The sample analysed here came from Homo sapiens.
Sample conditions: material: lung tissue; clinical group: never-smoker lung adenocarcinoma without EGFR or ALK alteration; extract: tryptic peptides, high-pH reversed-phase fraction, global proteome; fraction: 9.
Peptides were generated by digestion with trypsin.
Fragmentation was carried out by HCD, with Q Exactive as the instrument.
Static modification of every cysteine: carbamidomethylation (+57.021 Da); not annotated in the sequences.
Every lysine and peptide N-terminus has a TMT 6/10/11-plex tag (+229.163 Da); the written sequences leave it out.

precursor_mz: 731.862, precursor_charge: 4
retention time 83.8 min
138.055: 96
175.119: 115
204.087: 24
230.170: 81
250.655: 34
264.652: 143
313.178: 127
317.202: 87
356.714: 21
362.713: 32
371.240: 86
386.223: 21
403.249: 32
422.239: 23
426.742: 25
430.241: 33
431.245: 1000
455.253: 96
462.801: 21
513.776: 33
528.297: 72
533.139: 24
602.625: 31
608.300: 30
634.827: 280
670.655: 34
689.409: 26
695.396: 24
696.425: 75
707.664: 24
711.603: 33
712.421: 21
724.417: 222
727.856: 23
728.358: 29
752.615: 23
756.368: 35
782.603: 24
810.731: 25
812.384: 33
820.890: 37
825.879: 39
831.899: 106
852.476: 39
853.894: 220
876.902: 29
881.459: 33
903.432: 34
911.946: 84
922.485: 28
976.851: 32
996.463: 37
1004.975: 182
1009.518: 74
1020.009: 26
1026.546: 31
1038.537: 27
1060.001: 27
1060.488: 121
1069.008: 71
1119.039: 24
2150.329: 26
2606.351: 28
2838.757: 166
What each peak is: 175.119 = y_1+, 230.170 = cleaved tag, 317.202 = b_1+, 356.714 = y_6++, 371.240 = y_3+, 403.249 = a_2+, 422.239 = int. PPVQ, 431.245 = b_2+, 513.776 = y_10++, 528.297 = b_3+, 608.300 = int. PPVQGE, 634.827 = y_12++, 695.396 = y_6-NH3+, 696.425 = a_5+, 712.421 = y_6+, 724.417 = b_5+, 727.856 = y_14++, 728.358 = y_14++ 13C, 756.368 = y_15++, 820.890 = y_16++, 852.476 = b_6+, 881.459 = y_8-NH3+, 1009.518 = y_10-NH3+, 1026.546 = y_10+, 1038.537 = b_8+
Assignment: SNPPVQGEVM[+15.9949]EGADNQGAGEQGRPVR [90%]
Theoretical neutral mass: 2923.4045 Da
Explained intensity: 53%
Bonds covered: 14 of 25
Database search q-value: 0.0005
Measured neutral mass: 2923.419 Da
Residues the ladder does not order: P4-V5, G7-E8, V9-M10, A13-D14, N15-Q16, G17-E20, Q21-R23, P24-V25